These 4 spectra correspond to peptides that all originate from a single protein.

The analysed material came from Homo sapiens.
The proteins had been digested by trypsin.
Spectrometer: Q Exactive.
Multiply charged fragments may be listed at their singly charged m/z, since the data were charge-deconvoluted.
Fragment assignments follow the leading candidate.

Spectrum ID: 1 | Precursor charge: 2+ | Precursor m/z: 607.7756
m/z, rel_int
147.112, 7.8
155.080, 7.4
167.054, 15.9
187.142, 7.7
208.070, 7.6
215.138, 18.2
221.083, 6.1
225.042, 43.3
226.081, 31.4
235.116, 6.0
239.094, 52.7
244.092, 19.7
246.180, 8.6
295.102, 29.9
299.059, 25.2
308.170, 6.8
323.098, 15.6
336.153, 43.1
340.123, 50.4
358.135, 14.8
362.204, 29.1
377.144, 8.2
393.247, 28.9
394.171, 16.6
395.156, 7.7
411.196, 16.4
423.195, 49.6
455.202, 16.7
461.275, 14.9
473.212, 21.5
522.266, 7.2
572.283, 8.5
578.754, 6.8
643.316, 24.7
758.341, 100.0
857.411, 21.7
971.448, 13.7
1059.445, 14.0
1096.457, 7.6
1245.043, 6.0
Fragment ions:
155.08	internal PG
226.08	b2-H2O
235.12	internal HP
244.09	b2
308.17	internal AVH
336.15	y3
340.12	b3-H2O
358.14	b3
423.20	internal DAVH
455.20	y4-H2O
473.21	y4
572.28	y5
643.32	y6
758.34	y7
857.41	y8
971.45	y9
Best hit: ENNVDAVHPGY
Conf.: confident

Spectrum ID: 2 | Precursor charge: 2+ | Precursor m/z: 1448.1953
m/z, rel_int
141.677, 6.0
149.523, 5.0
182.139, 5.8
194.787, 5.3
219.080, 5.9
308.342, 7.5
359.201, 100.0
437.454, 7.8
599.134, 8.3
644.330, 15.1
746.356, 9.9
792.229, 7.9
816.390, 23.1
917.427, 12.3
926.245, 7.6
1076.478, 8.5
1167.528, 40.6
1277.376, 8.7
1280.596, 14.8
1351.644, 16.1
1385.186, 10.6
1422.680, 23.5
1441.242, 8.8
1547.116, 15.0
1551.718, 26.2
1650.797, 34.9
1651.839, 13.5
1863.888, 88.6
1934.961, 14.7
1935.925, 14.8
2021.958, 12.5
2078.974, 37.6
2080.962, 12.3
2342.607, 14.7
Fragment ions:
359.20	y3
644.33	y6
746.36	b7
816.39	y8
917.43	y9
1167.53	y11
1280.60	y12
1351.64	y13
1422.68	y14
1551.72	y15
1650.80	y16
1863.89	y19
1934.96	y20
2021.96	y21
2078.97	y22
Best hit: MLLGMEAAGSAGGVVEAAISYTGDVADPSR
Conf.: confident

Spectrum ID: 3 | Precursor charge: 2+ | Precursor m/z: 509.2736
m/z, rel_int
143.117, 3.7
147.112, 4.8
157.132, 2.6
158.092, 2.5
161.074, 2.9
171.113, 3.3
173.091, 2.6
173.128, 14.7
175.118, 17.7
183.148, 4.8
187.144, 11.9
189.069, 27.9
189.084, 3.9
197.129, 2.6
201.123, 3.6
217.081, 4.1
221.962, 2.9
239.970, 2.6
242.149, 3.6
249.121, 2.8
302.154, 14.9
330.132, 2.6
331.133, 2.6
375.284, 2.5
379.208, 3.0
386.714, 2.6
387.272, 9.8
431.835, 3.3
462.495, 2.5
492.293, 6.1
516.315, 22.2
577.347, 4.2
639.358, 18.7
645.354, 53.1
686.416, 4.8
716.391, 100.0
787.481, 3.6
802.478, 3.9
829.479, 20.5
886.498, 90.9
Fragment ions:
143.12	internal GL-CO
158.09	y1-NH3
161.07	a2
171.11	internal GL
175.12	y1
189.07	b2
242.15	internal GLA
302.15	b3
387.27	y3
516.32	y4
645.35	y5
716.39	y6
829.48	y7
886.50	y8
Best hit: MGLAEELVR
Conf.: confident

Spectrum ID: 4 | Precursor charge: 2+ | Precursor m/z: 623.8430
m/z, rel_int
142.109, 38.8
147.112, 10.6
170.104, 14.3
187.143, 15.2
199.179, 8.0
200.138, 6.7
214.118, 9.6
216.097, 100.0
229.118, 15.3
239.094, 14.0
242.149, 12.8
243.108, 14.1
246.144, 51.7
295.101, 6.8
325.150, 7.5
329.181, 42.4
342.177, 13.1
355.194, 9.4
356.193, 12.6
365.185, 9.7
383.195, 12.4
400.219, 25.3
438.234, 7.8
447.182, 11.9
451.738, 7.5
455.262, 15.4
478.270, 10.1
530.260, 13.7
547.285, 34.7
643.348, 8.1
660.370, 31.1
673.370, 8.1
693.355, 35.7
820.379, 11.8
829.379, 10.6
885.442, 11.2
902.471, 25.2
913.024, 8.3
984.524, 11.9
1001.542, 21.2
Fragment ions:
214.12	internal NV
216.10	b2
229.12	y2-NH3
242.15	internal LQ
243.11	internal QN
246.14	y2
329.18	b3
342.18	internal QNV
356.19	internal LQN
383.20	b4-NH3
400.22	b4
455.26	internal LQNV
530.26	b5-NH3
547.29	b5
643.35	b6-NH3
660.37	b6
885.44	b8-NH3
902.47	b8
1001.54	b9
Best hit: TNIAFLQNVLN
Conf.: confident

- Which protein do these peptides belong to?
  Pyruvate carboxylase, mitochondrial (PC, P11498).

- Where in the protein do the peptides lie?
  ENNVDAVHPGY (108-118), TNIAFLQNVLN (457-467), MLLGMEAAGSAGGVVEAAISYTGDVADPSR (686-715), MGLAEELVR (724-732).

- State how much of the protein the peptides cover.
  Sequence coverage: 61/1178 residues, 5%.